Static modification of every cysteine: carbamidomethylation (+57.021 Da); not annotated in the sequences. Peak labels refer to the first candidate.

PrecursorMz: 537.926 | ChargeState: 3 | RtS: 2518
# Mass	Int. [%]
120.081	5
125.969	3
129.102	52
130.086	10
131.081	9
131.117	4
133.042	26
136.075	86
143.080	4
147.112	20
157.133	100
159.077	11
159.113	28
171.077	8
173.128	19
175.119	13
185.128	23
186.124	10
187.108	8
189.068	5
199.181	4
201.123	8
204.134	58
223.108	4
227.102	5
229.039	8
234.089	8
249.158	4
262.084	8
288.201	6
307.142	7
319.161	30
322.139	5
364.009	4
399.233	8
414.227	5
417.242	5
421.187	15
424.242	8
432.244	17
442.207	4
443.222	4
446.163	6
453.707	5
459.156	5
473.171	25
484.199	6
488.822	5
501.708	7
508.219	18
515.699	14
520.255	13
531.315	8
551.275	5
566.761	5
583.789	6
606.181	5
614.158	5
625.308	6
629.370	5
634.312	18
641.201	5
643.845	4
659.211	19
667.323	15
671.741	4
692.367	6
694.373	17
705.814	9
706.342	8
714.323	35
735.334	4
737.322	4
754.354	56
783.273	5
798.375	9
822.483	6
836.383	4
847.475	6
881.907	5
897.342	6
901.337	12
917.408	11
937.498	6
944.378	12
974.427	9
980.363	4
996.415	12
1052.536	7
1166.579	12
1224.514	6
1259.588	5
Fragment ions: {"147.112": "y1", "204.134": "y2", "319.161": "y3", "432.244": "y4", "531.315": "y5", "694.373": "y6", "822.483": "y7", "937.498": "y8", "1052.536": "y9", "1166.579": "y10", "583.789": "y10++", "634.312": "y11++", "714.323": "y12++", "185.128": "b2", "129.102": "y1-H2O", "130.086": "y1-NH3", "186.124": "y2-H2O", "187.108": "y2-NH3", "414.227": "y4-H2O", "625.308": "y11-H2O++", "705.814": "y12-NH3++", "157.133": "a2", "234.089": "int CT-CO", "262.084": "int CT", "133.042": "immonium C(cam)", "136.075": "immonium Y"}
Peptide: ALCTNDDKYVIDGK
Match probability: 0.99
Close rivals: none
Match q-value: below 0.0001; From protein: Rho GTPase-activating protein 35 (ARHGAP35, Q9NRY4); Location: 618-631; Protein's organism: Homo sapiens; Neutral mass: 1610.756 Da
Probable co-eluting peptide: TGYSFVNCK (2+), giving b2 159.077, y2 307.142, b3 322.139, y3 421.187, y4 520.255, y5 667.323, y6 754.354

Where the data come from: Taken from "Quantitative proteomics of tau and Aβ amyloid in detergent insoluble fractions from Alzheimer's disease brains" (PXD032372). Species sampled: Homo sapiens. Recorded for this sample: material: frontal cortex; clinical group: Alzheimer's disease. Protease for the digest: trypsin. Instrument: Orbitrap Eclipse (fragmentation by HCD).